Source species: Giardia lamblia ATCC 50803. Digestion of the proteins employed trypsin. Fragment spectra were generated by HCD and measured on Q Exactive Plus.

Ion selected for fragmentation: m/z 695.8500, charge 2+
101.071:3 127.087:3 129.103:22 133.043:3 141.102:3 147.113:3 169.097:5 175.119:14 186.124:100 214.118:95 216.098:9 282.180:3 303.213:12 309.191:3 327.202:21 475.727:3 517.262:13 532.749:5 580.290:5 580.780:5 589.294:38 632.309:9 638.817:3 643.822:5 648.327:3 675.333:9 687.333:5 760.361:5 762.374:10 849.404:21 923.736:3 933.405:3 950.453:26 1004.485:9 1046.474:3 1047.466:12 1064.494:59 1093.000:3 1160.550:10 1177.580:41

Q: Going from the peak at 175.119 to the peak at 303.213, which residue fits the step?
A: The match is lysine (K): gap 128.094, residue mass 128.095.

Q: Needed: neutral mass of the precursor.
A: 1389.685 Da, where the mass equals 2 times (m/z − 1.00728).

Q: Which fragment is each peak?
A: 175.119 (y1 +R) | 303.213 (y2 +K) | 648.327 (y5 +SEE) | 762.374 (y6 +N) | 849.404 (y7 +S) | 950.453 (y8 +T) | 475.727 (y8^2+) | 1064.494 (y9 +N) | 532.749 (y9^2+) | 1177.580 (y10 +I) | 589.294 (y10^2+) | 214.118 (b2 +NV) | 327.202 (b3 +I) | 1047.466 (y9-17) | 1160.550 (y10-17) | 580.290 (y10-18^2+) | 580.780 (y10-17^2+) | 309.191 (b3-18) | 186.124 (a2) | 687.333 (prec-17^2+) | 216.098 (internal NT)

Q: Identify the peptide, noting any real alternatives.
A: {"NVINTSNSEEKR": "very strong"}

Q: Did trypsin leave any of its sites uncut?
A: The chain stayed uncut after K11, which makes 1.

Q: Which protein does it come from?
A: Ankyrin repeat protein 1 (GL50803_0017551, A8BPT2, Giardia intestinalis), residues 715 to 726.